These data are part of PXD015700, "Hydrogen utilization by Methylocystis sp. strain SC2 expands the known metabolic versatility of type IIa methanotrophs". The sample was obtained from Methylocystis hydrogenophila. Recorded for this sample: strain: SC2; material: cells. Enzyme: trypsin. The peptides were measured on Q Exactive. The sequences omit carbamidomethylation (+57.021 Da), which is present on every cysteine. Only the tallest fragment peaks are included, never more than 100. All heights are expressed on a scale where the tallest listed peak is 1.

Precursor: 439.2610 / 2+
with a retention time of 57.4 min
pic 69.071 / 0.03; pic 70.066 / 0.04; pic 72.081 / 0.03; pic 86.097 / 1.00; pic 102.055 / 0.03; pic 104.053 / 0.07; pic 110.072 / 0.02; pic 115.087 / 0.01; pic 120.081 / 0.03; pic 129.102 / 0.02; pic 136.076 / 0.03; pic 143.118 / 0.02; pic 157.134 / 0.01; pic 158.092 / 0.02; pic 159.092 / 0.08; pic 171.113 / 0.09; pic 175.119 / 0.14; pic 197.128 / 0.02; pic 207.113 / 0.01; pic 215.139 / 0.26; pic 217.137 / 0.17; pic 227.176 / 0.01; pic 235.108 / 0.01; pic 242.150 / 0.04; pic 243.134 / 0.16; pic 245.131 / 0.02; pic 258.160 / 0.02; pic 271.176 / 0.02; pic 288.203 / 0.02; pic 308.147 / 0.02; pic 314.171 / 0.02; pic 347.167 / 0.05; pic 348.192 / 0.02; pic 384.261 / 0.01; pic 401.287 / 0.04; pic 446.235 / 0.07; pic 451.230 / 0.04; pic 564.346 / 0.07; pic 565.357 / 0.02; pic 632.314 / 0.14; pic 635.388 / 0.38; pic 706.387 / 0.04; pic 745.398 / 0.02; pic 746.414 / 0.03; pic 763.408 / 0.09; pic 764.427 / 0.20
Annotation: 86.10: imm. L/I, 102.06: imm. E, 136.08: imm. Y, 158.09: y(1)-NH3, 175.12: y(1), 207.11: internal AY-CO, 215.14: a(2), 227.18: internal LL, 235.11: internal AY, 243.13: b(2), 271.18: y(2)-NH3, 288.20: y(2), 314.17: b(3), 348.19: internal AYL, 384.26: y(3)-NH3, 401.29: y(3), 564.35: y(4), 635.39: y(5), 746.41: y(6)-H2O, 764.43: y(6)
Match: IEAYLLR
Probability correct: 99%
Also possible: n/a
Chemical formula: C41H68N10O11
Theoretical neutral mass: 876.5069 Da
Share of listed intensity explained: 68%
Backbone bonds with an ion: 6 of 6
From protein: 3'(2'),5'-bisphosphate nucleotidase CysQ (cysQ, A0ABX6EHP0)
Location: 61-67
Observed mass: 876.507 Da
Residues whose order the peaks leave open: none